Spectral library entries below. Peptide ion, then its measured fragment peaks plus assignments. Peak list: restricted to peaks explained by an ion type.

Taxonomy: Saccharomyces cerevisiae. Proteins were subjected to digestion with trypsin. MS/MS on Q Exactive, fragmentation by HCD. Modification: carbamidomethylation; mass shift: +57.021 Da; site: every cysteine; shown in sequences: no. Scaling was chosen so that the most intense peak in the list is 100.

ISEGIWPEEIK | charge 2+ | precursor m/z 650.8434
129.102=8 y1-H2O+; 130.086=5 y1-NH3+; 147.112=8 y1+; 159.091=19 immonium W; 173.128=16 a2+; 183.112=7 b2-H2O+;
187.070=9 int(EG); 199.070=4 int(SE-H2O); 201.122=18 b2+; 217.080=7 int(SE); 227.101=8 int(PE); 256.091=8 int(SEG-H2O);
260.195=9 y2+; 274.102=12 int(SEG); 300.153=5 int(EGI); 300.169=4 int(IW); 356.143=21 int(PEE); 359.190=15 a4+;
369.175=13 b4-H2O+; 371.227=6 y3-H2O+; 387.185=15 b4+; 389.238=5 y3+; 392.695=4 y6-NH3++; 401.208=4 y6++;
469.226=14 int(PEEI); 482.258=5 b5-H2O+; 518.280=6 y4+; 542.222=8 int(WPEE); 615.332=100 y5+; 783.399=5 b7+;
801.410=67 y6+; 914.493=12 y7+; 971.514=18 y8+; 1082.548=4 y9-H2O+; 1100.559=15 y9+; 1187.589=23 y10+
Match confidence: firm

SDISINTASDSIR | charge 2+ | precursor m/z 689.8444
173.127=21 int(IS-CO); 175.070=5 a2+; 175.118=13 y1+; 183.112=7 int(IS-H2O); 200.138=15 int(IN-CO); 201.122=24 int(IS);
203.065=23 b2+; 228.133=8 int(IN); 288.153=5 a3+; 316.148=18 b3+; 375.232=29 y3+; 385.169=44 b4-H2O+;
403.179=19 b4+; 577.291=23 y5+; 637.325=13 y12-H2O++; 648.324=24 y6+; 749.375=29 y7+; 845.407=6 y8-H2O+;
846.393=21 y8-NH3+; 863.416=100 y8+; 976.499=31 y9+; 1063.530=63 y10+
Match confidence: firm

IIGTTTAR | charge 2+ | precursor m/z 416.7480
141.065=4 int(GT-H2O); 158.091=4 y1-NH3+; 159.075=3 int(GT); 175.118=12 y1+; 199.179=54 a2+; 227.174=6 b2+;
229.128=3 y2-NH3+; 246.154=1 y2+; 330.175=2 y3-NH3+; 347.202=1 y3+; 448.248=5 y4+; 549.296=5 y5+;
588.307=9 y6-H2O+; 606.317=100 y6+; 701.388=3 y7-H2O+; 719.400=17 y7+
Match confidence: firm

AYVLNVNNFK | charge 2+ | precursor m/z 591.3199
120.080=40 immonium F; 129.101=36 y1-H2O+; 130.086=13 y1-NH3+; 136.075=81 immonium Y; 147.112=12 y1+; 200.139=6 int(LN-CO);
207.112=100 a2+; 228.133=8 int(LN); 235.106=81 b2+; 235.142=14 int(YV-CO); 263.138=7 int(YV); 334.174=12 b3+;
408.222=8 y3+; 522.263=12 y4+; 735.373=28 y6+; 848.460=50 y7+; 947.524=13 y8+
Match confidence: firm

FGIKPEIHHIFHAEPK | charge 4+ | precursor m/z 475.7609
120.081=100 immonium F; 129.102=57 y1-H2O+; 130.086=10 y1-NH3+; 147.112=12 y1+; 177.102=3 a2+; 187.107=17 y3++;
199.107=2 int(PE-CO); 205.097=5 b2+; 223.154=6 int(IH-CO); 226.154=14 y2-H2O+; 227.102=8 int(PE); 244.165=39 y2+;
251.149=5 int(IH); 275.124=2 int(HH); 320.134=2 int(HAE-H2O); 338.145=5 int(HAE); 340.185=6 int(PEI); 355.196=10 y3-H2O+;
444.245=8 y4+; 485.213=6 int(FHAE); 489.759=2 y8++; 530.289=6 b9++; 581.303=2 y5+; 614.303=4 int(PEIHH);
660.366=3 b11++; 660.865=3 b11++ M+1; 672.371=2 b6+; 727.386=2 int(PEIHHI); 727.876=9 y12++; 728.378=14 y12++ M+1;
785.452=2 b7+; 841.449=2 y7+; 922.511=7 b8+; 978.513=3 y8+
Match confidence: firm

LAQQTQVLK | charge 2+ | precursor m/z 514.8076
129.102=100 y1-H2O+; 130.086=59 y1-NH3+; 147.113=96 y1+; 157.133=100 a2+; 167.118=11 b2-H2O+; 185.128=87 b2+;
260.197=48 y2+; 329.180=12 int(TQV); 340.161=11 int(QQT-H2O); 358.172=11 int(QQT); 359.264=50 y3+; 413.742=92 y7-H2O++;
588.371=74 y5+; 699.405=37 y6-NH3+; 716.429=80 y6+; 827.463=45 y7-NH3+; 844.485=49 y7+; 915.525=71 y8+
Match confidence: firm